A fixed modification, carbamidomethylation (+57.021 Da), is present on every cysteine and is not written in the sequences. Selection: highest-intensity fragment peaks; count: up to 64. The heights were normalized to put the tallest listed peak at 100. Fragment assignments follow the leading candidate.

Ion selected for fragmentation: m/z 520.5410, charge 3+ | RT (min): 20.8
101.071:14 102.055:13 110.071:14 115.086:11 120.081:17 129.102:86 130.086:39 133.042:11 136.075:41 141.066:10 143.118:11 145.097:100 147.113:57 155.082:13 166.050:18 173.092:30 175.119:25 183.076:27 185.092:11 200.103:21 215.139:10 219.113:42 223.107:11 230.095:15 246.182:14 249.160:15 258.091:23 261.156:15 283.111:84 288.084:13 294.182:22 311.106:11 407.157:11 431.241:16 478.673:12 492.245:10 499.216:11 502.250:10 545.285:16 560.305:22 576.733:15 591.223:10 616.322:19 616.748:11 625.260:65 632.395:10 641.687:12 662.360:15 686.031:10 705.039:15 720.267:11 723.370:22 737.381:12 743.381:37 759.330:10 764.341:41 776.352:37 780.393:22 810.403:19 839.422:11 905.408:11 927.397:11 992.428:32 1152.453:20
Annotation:
  147.11 y_1+ +K
  294.18 y_2+ +F
  431.24 y_3+ +H
  545.29 y_4+ +N
  616.32 y_5+ +A
  776.35 y_6+ +C
  992.43 y_8+ +SE
  1152.45 y_9+ +C
  576.73 y_9++
  625.26 y_10++ +P
  311.11 b_2+ +M(+15.99)Y
  129.10 y_1-H2O+
  130.09 y_1-NH3+
  759.33 y_6-NH3+
  616.75 y_10-NH3++
  591.22 b_5-CH4SO+
  720.27 b_6-CH4SO+
  283.11 a_2+
  102.06 imm. E
  110.07 imm. H
  120.08 imm. F
  133.04 imm. C(cam)
  136.08 imm. Y
Sequence: M(+15.99)YPCSECANHFK
Match confidence: almost certain
Also possible: none
Modifications: oxidation on M1; Mass error: +0.6 ppm; Stretches of unproven order: M1-Y2, S5-E6

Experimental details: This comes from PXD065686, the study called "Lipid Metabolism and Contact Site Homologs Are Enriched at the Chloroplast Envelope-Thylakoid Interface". The sample comes from Lathyrus oleraceus. Conditions of this sample: material: chloroplast membrane fraction; extract: sucrose gradient membrane fraction, in-gel tryptic digest. Digestion enzyme: trypsin. Note that the instrument was Orbitrap Eclipse.